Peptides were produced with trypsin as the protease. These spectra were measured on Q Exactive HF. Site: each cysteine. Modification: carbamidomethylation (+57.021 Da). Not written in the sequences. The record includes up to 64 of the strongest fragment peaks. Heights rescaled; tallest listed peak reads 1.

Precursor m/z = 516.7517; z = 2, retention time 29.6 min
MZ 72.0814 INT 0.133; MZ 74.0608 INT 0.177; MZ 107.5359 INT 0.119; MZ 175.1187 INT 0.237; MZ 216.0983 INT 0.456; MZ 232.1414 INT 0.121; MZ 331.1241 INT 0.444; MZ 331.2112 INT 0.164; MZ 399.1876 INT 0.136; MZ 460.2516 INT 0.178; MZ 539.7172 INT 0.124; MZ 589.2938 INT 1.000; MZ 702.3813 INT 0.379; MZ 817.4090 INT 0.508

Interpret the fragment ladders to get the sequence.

The precursor m/z of 516.7517 at charge 2+ translates to a neutral mass of 1031.489 Da.

y series, read from the C-terminus, beginning at water plus a proton (19.018):
y1 175.1187: +156.1009 = R
y2 232.1414: +57.0227 = G
y3 331.2112: +99.0698 = V
y4 460.2516: +129.0404 = E
y5 589.2938: +129.0422 = E
y6 702.3813: +113.0875 = L/I
y7 817.4090: +115.0277 = D
From the last y ion to the intact peptide (MH+): 215.09 = a gap that may be N + T, or Q + S (this step gives no order)

b ladder, starting at 1.007 for a proton, read from the N-terminus:
b2 216.0983: +215.0910 = a gap that may be N + T, or Q + S (this step gives no order)
b3 331.1241: +115.0258 = D

So far the sequence reads [215.0910 Da]DLEEVGR, with masses in place of the unread parts. I and L are not distinguished.

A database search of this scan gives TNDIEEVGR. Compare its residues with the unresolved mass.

Gap 215.0910 -> TN (215.091)
Total: 1031.488 Da calculated, 1031.489 Da from the precursor.

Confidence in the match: 0.99
Fragment assignments: 72.0814 [immonium V], 74.0608 [a1], 175.1187 [y1], 216.0983 [b2], 232.1414 [y2], 331.1241 [b3], 331.2112 [y3], 460.2516 [y4], 589.2938 [y5], 702.3813 [y6], 817.4090 [y7]